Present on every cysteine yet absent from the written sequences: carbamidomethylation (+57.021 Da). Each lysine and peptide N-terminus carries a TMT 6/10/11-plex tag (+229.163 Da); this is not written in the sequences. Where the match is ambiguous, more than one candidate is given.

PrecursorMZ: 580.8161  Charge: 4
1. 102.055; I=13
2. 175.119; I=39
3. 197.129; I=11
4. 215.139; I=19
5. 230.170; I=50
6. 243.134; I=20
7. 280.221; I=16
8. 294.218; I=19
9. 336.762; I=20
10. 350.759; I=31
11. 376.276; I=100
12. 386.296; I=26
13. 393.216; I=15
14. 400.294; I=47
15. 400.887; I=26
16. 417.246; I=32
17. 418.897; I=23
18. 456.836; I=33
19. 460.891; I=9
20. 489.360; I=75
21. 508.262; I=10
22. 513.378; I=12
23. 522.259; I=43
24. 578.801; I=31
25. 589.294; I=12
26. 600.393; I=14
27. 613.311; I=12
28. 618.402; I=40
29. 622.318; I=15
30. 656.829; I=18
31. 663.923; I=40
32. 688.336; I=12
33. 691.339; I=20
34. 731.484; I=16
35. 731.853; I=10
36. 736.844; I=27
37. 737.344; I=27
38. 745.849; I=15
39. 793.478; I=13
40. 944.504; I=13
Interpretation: HFRDEELSCSVLELK
Reliability: near certain, 99%
Mods: only the fixed ones
Chemical formula: C96[13C]8H168N24[15N]2O31S
Calculated monoisotopic mass: 2319.2299 Da
Error: +2.3 ppm
Intensity explained: 52%
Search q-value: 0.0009
Peak identities:
- 102.055: Imm-E
- 215.139: int. EL-CO
- 230.170: whole tag
- 243.134: int. EL
- 376.276: y(1)+
- 393.216: b(4)++
- 489.360: y(2)+
- 522.259: b(6)++
- 578.801: b(7)++
- 600.393: y(3)-H2O+
- 613.311: b(8)-H2O++
- 618.402: y(3)+
- 622.318: b(8)++
- 731.484: y(4)+
- 736.844: b(10)-H2O++
- 737.344: b(10)-H2O++ isotope
- 745.849: b(10)++

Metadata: The sample was sourced from Mus musculus. Conditions of this sample: strain: C57BL/6 background; material: tibialis anterior muscle; health: mixed: healthy and Duchenne muscular dystrophy models; multiplexed genotypes: wild type, mdx, mdx52 (3 mice each); fraction: IEF fraction 72. The sample was digested using trypsin. MS2 spectra: HCD, acquired on Q Exactive.